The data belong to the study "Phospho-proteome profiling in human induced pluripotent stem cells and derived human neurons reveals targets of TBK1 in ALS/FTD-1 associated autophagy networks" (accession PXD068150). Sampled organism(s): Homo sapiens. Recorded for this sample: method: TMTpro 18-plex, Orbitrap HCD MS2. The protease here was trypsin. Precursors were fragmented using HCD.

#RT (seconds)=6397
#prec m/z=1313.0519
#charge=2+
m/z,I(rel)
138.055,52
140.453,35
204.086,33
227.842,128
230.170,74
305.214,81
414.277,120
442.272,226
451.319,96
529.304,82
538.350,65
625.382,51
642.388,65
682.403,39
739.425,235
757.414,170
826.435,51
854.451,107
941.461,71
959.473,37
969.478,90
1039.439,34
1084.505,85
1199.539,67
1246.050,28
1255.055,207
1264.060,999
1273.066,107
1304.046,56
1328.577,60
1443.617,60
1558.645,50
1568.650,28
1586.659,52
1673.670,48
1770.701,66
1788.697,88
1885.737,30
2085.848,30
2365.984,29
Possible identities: {"[+304.2071]-HSLDS[+79.9663]DEEEDDDDGGSSK[+304.2071]": "99%"}
Theoretical neutral mass: 2624.0896 Da; Precursor mass error: -0.1 ppm; Matched intensity: 82%; Species: Homo sapiens; Measured neutral mass: 2624.089 Da
Assignments: whole tag = 305.21, a1 = 414.28, b1 = 442.27, y1 = 451.32, b2 = 529.30, y2 = 538.35, y3 = 625.38, b3 = 642.39, y4 = 682.40, y5 = 739.43, b4 = 757.41, b5-H3PO4 = 826.44, y6 = 854.45, b6-H3PO4 = 941.46, y7 = 969.48, b6 = 1039.44, y8 = 1084.51, y9 = 1199.54, precursor-H3PO4++ = 1264.06, precursor-H2O++ = 1304.05, y10 = 1328.58, b10-H3PO4 = 1443.62, b11-H3PO4 = 1558.65, y12-H2O = 1568.65, y12 = 1586.66, b12-H3PO4 = 1673.67, y14-H3PO4 = 1770.70, b13-H3PO4 = 1788.70, y15-H3PO4 = 1885.74, y17-H3PO4 = 2085.85